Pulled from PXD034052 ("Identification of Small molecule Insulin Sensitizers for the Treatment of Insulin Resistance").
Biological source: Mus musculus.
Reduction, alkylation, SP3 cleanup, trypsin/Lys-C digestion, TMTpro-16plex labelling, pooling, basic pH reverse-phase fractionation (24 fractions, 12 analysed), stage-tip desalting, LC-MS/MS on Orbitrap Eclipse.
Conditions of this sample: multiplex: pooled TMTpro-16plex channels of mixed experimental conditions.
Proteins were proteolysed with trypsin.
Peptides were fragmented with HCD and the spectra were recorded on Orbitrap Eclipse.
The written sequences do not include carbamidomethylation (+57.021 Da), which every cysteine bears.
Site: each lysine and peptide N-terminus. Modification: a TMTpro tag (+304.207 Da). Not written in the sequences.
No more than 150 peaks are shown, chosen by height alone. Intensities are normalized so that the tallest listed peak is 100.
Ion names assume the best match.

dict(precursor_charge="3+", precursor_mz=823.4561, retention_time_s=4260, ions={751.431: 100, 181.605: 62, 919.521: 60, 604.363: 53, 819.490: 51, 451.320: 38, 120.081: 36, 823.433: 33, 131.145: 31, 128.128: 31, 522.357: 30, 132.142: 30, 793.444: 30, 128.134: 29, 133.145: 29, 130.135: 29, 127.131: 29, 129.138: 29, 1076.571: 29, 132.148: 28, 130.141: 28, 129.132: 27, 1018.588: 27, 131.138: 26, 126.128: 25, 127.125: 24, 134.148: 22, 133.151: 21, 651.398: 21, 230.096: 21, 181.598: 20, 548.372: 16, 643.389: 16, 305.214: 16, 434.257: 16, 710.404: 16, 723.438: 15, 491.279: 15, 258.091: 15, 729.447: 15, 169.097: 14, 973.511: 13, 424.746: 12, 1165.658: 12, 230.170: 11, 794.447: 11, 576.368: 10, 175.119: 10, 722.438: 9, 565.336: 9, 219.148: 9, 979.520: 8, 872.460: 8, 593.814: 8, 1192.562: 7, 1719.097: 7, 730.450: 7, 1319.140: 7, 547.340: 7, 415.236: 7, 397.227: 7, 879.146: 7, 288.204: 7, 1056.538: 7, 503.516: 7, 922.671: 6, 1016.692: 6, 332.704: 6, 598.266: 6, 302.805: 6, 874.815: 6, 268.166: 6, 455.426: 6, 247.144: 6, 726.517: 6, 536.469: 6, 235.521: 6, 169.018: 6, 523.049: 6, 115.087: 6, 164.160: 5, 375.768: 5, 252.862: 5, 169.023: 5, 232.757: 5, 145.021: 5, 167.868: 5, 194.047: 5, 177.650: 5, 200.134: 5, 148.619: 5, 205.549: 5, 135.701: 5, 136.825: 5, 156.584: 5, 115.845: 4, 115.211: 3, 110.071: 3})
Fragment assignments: [(120.081, "imm. F"), (126.128, "tag reporter"), (127.125, "tag reporter"), (127.131, "tag reporter"), (128.128, "tag reporter"), (128.134, "tag reporter"), (129.132, "tag reporter"), (129.138, "tag reporter"), (130.135, "tag reporter"), (130.141, "tag reporter"), (131.138, "tag reporter"), (131.145, "tag reporter"), (132.142, "tag reporter"), (132.148, "tag reporter"), (133.145, "tag reporter"), (133.151, "tag reporter"), (134.148, "tag reporter"), (169.097, "int(PA)"), (219.148, "int(VF-CO)"), (230.096, "int(PC-CO)"), (247.144, "int(VF)"), (258.091, "int(PC)"), (268.166, "int(PAV)"), (305.214, "cleaved tag"), (415.236, "int(GIFP)"), (434.257, "b(1)"), (451.320, "y(1)"), (491.279, "b(2)"), (522.357, "y(2)"), (576.368, "a(3)"), (593.814, "y(8)-H2O^2"), (604.363, "b(3)"), (651.398, "y(3)"), (722.438, "y(4)"), (723.438, "a(4)"), (751.431, "b(4)"), (819.490, "y(5)"), (919.521, "b(6)"), (979.520, "y(6)"), (1018.588, "b(7)"), (1076.571, "y(7)"), (1165.658, "b(8)")]
Putative IDs:
- EGIFPAVFVQPCPAEAK: 99%
PTMs: only the fixed ones
Formula: C102[13C]14H180N22[15N]4O30S
Precursor error: +1.4 ppm
Backbone bonds with an ion: 14 of 16
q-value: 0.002
Protein match: SH3 domain-containing protein 19 (Sh3d19, Q91X43)
Residues: 706-722
Taxon: Mus musculus
Observed mass: 2467.346 Da
Stretches of unproven order: P5-A6, V9-Q10